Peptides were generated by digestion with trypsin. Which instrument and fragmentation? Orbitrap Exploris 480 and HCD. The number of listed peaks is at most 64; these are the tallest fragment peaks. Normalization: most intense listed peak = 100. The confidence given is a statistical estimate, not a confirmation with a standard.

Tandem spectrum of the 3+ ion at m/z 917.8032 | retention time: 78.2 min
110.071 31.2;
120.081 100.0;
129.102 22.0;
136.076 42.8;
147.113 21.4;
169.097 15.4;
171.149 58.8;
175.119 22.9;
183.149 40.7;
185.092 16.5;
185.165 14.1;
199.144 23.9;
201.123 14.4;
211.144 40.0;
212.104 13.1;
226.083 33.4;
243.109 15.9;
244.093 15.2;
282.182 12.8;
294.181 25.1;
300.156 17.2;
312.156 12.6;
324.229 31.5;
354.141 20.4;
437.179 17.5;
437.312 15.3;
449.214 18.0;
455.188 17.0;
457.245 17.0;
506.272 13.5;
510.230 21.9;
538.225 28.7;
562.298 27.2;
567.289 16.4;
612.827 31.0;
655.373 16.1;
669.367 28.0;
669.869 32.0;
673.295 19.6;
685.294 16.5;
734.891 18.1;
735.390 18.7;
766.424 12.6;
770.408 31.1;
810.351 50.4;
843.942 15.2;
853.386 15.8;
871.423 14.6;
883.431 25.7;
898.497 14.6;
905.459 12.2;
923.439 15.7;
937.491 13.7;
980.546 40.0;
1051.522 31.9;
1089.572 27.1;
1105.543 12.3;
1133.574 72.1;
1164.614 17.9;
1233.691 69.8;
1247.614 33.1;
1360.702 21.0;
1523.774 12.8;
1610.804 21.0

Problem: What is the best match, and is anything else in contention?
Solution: ENQTTPLLLMSYLNPLIHYGYDR
Chance of being right: 99%

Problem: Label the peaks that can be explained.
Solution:
y9	1133.574
y6	810.351
immonium Y	136.076
b2-H2O	226.083
y10	1247.614
internal PLL	324.229
immonium H	110.071
y18++	1089.572
y1	175.119
y4	510.230
y11	1360.702
y13	1610.804
b3-H2O	354.141
y5	673.295
internal TTP	300.156
b4-H2O	455.188
y9++	567.289
y7	923.439
internal PLLL	437.312
b2	244.093
y14++	871.423
y12	1523.774

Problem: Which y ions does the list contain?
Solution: y1, y4, y5, y6, y7, y9, y10, y11, y12, y13, y14 and y18.

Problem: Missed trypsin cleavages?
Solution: Missed cleavages: none.

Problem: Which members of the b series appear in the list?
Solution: b2.